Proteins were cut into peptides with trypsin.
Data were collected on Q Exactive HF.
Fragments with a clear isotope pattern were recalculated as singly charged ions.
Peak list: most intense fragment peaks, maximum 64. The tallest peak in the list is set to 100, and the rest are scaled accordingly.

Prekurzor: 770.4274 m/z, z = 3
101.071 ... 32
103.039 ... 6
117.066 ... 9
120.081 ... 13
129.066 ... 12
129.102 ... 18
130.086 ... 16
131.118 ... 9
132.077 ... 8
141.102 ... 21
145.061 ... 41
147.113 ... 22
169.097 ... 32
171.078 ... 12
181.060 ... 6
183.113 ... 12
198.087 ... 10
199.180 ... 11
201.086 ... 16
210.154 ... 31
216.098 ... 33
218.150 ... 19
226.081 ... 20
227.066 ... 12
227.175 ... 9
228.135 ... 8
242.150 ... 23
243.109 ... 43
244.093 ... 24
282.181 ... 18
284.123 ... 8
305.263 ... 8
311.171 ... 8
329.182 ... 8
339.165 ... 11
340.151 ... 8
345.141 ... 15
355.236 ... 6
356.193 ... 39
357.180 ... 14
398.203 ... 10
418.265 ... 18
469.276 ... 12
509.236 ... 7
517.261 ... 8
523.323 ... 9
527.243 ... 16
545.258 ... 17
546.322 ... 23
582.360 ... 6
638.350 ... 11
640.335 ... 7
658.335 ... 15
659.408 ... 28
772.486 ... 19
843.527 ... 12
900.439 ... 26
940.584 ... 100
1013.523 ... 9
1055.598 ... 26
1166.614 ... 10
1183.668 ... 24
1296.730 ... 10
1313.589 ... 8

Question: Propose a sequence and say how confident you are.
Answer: SGAESLINQLLQDPALLQSLAK
ID confidence: very high, 99%

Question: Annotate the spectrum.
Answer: 147.11 is y1 +K, 218.15 is y2 +A, 418.27 is y4 +SL, 546.32 is y5 +Q, 659.41 is y6 +L, 772.49 is y7 +L, 843.53 is y8 +A, 940.58 is y9 +P, 1055.60 is y10 +D, 1183.67 is y11 +Q, 145.06 is b2 +SG, 216.10 is b3 +A, 345.14 is b4 +E, 545.26 is b6 +SL, 658.34 is b7 +I, 900.44 is b9 +NQ, 1013.52 is b10 +L, 129.10 is y1-H2O, 130.09 is y1-NH3, 198.09 is b3-H2O, 527.24 is b6-H2O, 640.34 is b7-H2O, 117.07 is a2, 517.26 is a6, 129.07 is int. GA, 141.10 is int. PA-CO, 169.10 is int. PA, 199.18 is int. LI-CO, 201.09 is int. AE, 227.18 is int. LI, 228.14 is int. IN, 242.15 is int. QL, 243.11 is int. NQ, 244.09 is int. QD, 282.18 is int. PAL, 284.12 is int. DPA, 311.17 is int. LQS-H2O, 329.18 is int. LQS, 355.24 is int. QLL, 356.19 is int. INQ, 469.28 is int. LINQ, 523.32 is int. PALLQ, 101.07 is immonium Q

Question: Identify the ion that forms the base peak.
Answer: The signal at m/z 940.584 corresponds to y9, namely the last 9 residues (PALLQSLAK), charge 1+.